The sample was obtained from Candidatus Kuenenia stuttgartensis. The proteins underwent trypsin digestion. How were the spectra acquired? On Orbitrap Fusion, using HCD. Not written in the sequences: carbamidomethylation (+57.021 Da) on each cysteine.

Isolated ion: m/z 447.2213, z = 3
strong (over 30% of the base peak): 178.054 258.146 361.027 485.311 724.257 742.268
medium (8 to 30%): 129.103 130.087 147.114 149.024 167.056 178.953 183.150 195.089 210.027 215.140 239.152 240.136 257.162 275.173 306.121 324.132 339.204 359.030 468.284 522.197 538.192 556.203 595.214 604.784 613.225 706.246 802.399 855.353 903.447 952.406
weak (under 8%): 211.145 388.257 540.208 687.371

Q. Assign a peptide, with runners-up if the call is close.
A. IEGHTDSDPIQK
ID confidence: very strong, 99%
Other possibilities: none

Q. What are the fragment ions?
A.
147.11 → y1
275.17 → y2
388.26 → y3
485.31 → y4
687.37 → y6
802.40 → y7
903.45 → y8
855.35 → b8
952.41 → b9
129.10 → y1-18
130.09 → y1-17
257.16 → y2-18
258.15 → y2-17
468.28 → y4-17
604.78 → y11-18^2+
215.14 → a2
306.12 → int(EGH-18)
324.13 → int(EGH)
339.20 → int(PIQ)

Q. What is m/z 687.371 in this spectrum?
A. m/z 687.371 is due to y6, that is, the last 6 residues (SDPIQK), charge 1+.

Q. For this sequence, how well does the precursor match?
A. m/z calculated: 447.2211. Resulting error: +0.4 ppm.